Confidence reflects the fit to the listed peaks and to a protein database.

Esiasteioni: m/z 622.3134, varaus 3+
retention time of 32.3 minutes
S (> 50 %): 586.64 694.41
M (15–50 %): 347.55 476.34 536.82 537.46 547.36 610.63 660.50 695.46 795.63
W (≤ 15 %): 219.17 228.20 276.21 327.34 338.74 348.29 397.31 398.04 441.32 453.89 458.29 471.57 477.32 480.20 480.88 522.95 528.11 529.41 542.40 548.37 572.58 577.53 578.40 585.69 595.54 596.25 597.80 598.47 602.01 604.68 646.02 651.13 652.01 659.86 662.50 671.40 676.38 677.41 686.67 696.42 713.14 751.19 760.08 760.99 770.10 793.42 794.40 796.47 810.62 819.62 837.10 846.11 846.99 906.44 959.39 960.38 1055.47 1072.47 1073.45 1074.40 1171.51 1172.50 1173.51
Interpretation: INVNTEC(+57.02)QLVFAEATR
Confidence in the match: 0.99
PTMs: carbamidomethylation on C7 | Precursor mass error: +1.9 ppm | Share of listed intensity explained: 70% | Neutral mass: 1863.918 Da | Order not fixed by the main ion series: I1-N4, T5-E6, C7-Q8
Fragment matches: 586.64 = b10++, 694.41 = y6, 536.82 = b9++, 795.63 = b14++, 547.36 = y5, 476.34 = y4, 347.55 = y6++ or y3, 659.86 = b11++, 1072.47 = b9, 846.11 = b15++, 793.42 = y7, 760.08 = b13++, 1171.51 = b10, 276.21 = y2, 1073.45 = b9 isotope, 577.53 = b10-H2O++, 1172.50 = b10 isotope, 959.39 = b8, 794.40 = y7 isotope, 676.38 = y6-H2O, 548.37 = y5 isotope, 477.32 = y4 isotope, 671.40 = b6, 960.38 = b8 isotope, 397.31 = y7++, 529.41 = y5-H2O, 597.80 = y10++, 441.32 = b4, 677.41 = y6-H2O isotope

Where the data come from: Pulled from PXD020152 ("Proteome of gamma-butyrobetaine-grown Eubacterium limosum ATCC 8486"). Source organism: Eubacterium limosum. Cells lysed (RIPA, urea/thiourea), TCA precipitated, reduced, alkylated, trypsin digested; online 2D LC (high-pH C18 in 8 fractions, then low-pH C18) on Orbitrap Fusion, data-dependent MS/MS. Protease used: trypsin. Mass spectrometer: Orbitrap Fusion. Fragment m/z values are accurate only to about 0.5.